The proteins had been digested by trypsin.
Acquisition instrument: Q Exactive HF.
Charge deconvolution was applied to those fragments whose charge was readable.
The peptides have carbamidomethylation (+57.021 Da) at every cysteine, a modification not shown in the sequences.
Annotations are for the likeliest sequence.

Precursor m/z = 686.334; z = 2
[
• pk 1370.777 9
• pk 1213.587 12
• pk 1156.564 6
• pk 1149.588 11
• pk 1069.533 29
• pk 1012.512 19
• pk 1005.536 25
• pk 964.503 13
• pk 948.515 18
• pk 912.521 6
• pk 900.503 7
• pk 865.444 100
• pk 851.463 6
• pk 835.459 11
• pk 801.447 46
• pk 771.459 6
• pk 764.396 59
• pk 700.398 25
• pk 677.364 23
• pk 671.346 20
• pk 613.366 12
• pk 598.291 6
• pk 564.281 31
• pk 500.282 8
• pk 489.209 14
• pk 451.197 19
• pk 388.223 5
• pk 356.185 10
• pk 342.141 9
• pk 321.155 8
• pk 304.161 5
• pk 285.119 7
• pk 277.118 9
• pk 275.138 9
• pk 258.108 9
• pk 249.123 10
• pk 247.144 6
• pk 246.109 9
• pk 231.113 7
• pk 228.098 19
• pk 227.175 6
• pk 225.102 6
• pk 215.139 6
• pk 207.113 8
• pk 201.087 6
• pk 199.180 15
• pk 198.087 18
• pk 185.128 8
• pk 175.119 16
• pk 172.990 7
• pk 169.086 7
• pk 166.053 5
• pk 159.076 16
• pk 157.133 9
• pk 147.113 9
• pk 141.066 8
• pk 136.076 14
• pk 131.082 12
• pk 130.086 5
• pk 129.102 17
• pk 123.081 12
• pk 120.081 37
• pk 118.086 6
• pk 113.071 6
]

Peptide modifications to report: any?
Yes, the peptide is modified: oxidation on M11.

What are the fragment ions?
175.119 → y1
304.161 → y2
451.197 → y3
564.281 → y4
677.364 → y5
764.396 → y6
865.444 → y7
1012.512 → y8
1069.533 → y9
1156.564 → y10
1213.587 → y11
159.076 → b2
500.282 → y4-CH4SO
613.366 → y5-CH4SO
700.398 → y6-CH4SO
801.447 → y7-CH4SO
948.515 → y8-CH4SO
1005.536 → y9-CH4SO
1149.588 → y11-CH4SO
598.291 → y11-H2O 2+
141.066 → b2-H2O
198.087 → b3-H2O
285.119 → b4-H2O
342.141 → b5-H2O
489.209 → b6-H2O
131.082 → a2
199.180 → int LL-CO
227.175 → int LL
228.098 → int TGS-H2O
231.113 → int FT-H2O
246.109 → int TGS
249.123 → int FT
120.081 → immonium F

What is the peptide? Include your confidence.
{"GTGSGFTSLLM(ox)ER": "firm"}

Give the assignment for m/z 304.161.
The annotation at m/z 304.161 is y2, which stands for the last 2 residues (ER), charge 1+.

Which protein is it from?
Tubulin alpha chain-like 3 (TUBAL3, A6NHL2), residues 151 to 163 (not unique: other genes encoding it, 5).

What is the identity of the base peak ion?
The ion at m/z 865.444 is y7, corresponding to the last 7 residues (TSLLMER), charge 1+.

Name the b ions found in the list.
b2.